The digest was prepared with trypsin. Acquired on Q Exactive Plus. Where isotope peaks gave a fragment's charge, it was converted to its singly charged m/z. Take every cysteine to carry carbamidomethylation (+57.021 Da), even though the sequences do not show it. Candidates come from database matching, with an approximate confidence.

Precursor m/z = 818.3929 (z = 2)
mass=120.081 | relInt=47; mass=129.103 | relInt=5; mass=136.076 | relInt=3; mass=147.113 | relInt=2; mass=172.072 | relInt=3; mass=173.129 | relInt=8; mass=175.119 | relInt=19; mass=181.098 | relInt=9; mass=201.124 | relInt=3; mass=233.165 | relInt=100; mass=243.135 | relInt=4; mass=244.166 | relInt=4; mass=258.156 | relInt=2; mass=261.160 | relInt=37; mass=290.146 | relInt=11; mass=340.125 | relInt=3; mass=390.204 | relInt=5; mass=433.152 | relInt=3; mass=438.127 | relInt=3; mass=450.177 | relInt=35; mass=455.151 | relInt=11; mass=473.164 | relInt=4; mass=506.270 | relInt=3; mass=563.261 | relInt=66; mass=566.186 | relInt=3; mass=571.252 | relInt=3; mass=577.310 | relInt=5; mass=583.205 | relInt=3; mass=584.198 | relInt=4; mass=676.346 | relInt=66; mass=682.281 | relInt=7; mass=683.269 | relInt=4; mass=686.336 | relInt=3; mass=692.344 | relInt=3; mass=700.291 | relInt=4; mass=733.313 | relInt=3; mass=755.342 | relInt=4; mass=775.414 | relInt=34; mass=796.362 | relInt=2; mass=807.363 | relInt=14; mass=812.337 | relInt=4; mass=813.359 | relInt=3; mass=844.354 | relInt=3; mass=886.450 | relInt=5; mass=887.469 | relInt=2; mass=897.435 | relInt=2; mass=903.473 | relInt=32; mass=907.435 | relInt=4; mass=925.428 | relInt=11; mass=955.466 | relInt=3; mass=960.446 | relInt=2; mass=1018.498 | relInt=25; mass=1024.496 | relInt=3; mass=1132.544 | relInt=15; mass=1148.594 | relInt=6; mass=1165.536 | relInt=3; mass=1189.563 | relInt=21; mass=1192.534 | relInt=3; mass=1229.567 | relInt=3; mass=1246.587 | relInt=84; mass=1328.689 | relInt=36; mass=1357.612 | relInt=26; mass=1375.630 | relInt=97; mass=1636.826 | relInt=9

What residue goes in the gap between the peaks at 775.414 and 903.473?
The spacing of 128.059 matches glutamine (Q), whose residue mass is 128.059.

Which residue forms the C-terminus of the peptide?
Arginine, R.

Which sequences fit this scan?
FIEGGNDQVILCDR
ID confidence: 0.99

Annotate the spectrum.
120.081 -> Imm-F; 172.072 -> internal-GN; 175.119 -> y1; 233.165 -> a2; 243.135 -> internal-IE; 261.160 -> b2; 290.146 -> y2; 390.204 -> b3; 433.152 -> y3-NH3; 450.177 -> y3; 563.261 -> y4; 676.346 -> y5; 733.313 -> b7; 775.414 -> y6; 844.354 -> b8-NH3; 886.450 -> y7-NH3; 903.473 -> y7; 960.446 -> b9; 1018.498 -> y8; 1132.544 -> y9; 1189.563 -> y10; 1229.567 -> y11-NH3; 1246.587 -> y11; 1357.612 -> y12-H2O; 1375.630 -> y12

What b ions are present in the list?
b2, b3, b7 and b9.

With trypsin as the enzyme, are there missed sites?
No missed sites.

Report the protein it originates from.
2-dehydro-3-deoxyphosphooctonate aldolase (kdsA, A0ABD0BXR9), residues 155 to 168.

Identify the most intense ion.
The signal at m/z 233.165 corresponds to a2, namely the first 2 residues (FI), charge 1+, minus CO.